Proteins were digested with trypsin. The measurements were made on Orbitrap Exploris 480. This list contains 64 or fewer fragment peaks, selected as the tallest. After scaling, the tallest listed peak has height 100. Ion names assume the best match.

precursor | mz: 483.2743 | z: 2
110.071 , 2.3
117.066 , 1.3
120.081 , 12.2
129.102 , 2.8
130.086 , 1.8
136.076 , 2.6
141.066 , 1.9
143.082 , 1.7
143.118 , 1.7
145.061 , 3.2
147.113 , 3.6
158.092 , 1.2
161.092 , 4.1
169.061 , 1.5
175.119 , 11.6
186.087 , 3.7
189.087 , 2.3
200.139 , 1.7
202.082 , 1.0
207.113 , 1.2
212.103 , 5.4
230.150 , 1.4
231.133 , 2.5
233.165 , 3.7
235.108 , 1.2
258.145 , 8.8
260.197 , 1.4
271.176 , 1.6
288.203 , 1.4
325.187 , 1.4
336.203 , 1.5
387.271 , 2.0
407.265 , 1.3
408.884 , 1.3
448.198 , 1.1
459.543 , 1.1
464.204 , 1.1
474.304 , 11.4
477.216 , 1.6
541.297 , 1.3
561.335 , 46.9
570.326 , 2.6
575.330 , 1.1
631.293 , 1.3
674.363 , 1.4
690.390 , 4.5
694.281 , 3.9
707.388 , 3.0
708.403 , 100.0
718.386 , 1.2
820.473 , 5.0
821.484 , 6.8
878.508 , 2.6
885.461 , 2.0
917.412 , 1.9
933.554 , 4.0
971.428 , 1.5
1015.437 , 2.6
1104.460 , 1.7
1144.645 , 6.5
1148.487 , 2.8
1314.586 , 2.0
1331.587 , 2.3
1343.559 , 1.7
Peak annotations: 117.07 a2, 120.08 F immonium, 145.06 b2, 158.09 y1-17, 175.12 y1, 207.11 int(FS-28), 230.15 a3, 235.11 int(FS), 258.15 b3, 271.18 y2-17, 288.20 y2, 387.27 y3, 474.30 y4, 561.34 y5, 690.39 y6-18, 708.40 y6, 821.48 y7, 878.51 y8
Proposed peptide: SGIFSSVLR
Chance of being right: 99%
PTMs: none
Calculated mass: 964.5342 Da
Mass error: -0.1 ppm
Explained intensity: 67%
Precursor neutral mass: 964.534 Da
Stretches of unproven order: none
Likely co-fragmented peptide: TSNPNIIHYFIK [z=3] - 147.11 y1, 189.09 b2, 260.20 y2, 407.27 y3, 570.33 y4, 707.39 y5, 820.47 y6, 933.55 y7, 1144.65 y9